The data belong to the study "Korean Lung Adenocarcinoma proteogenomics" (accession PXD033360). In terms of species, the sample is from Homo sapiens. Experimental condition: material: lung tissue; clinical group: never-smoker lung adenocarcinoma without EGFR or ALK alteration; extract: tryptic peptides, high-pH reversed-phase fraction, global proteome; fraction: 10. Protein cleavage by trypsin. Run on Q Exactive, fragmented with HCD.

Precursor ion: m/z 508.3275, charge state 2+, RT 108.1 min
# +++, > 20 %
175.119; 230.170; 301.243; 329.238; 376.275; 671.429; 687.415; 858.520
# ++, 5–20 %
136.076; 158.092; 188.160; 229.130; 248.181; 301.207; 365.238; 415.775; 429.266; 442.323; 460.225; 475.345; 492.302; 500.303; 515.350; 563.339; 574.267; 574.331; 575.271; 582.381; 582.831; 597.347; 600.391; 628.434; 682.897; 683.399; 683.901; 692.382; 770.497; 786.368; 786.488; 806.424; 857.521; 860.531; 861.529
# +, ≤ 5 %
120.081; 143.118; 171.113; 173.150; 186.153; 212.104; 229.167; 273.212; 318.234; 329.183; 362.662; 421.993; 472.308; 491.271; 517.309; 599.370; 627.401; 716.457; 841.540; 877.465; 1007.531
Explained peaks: y1-NH3 (158.092); y1 (175.119); y2-NH3 (229.130); whole tag (230.170); a1 (301.243); internal-GTAV (329.183); b1 (329.238); b2 (442.323); y5 (517.309); y6 (574.331); b4-H2O (582.381); b4 (600.391); b5 (671.429); y7 (687.415); b6 (770.497); b7 (841.540)
Proposed sequence: [TMT6plex]-VIGTAVAR
Posterior probability: 99%
Alternatives: none
Modifications: a TMT 6/10/11-plex tag on the N-terminus; Error: +1.6 ppm; Matched intensity: 45%; Bond coverage: 7 of 7; From protein: Guanine nucleotide exchange factor VAV2 (VAV2, P52735); Protein positions: 817-824; Species: Homo sapiens; Neutral mass: 1014.640 Da; Order taken from the database: none